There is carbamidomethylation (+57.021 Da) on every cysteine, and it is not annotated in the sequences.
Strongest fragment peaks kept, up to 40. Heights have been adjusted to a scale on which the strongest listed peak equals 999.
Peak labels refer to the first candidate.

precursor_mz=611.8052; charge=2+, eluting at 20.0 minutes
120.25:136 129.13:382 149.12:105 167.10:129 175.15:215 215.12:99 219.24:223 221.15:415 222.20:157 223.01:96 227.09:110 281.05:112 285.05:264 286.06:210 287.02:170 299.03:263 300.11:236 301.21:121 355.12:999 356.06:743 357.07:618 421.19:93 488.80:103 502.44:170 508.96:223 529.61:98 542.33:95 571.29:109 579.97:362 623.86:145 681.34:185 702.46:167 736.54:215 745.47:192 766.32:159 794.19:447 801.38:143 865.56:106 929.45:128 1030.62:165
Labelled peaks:
285.05: y3-H2O
175.15: y1
1030.62: b10-H2O
766.32: y7
865.56: y8
215.12: y2-NH3
Best hit: KTQVCGVM(ox)AGR (confidence 0.90)
Modifications: oxidation on M8
Matched intensity: 11%
Bond coverage: 3 of 10
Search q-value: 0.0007
Protein match: L-lysine-epsilon aminotransferase (lat, I7FH82)
Taxon: Mycolicibacterium smegmatis
Observed mass: 1221.596 Da
Stretches of unproven order: K1-Q3, C5-G10

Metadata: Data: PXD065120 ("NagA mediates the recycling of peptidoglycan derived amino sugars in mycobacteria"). The biological material was derived from Mycolicibacterium smegmatis. The sample: material: whole cells; medium: Middlebrook 7H9; time: mid-exponential phase (OD600 0.8); genotype: wild type. Enzyme: trypsin. MS instrument: Orbitrap Fusion. The fragment scans are low resolution (about ±0.5 m/z).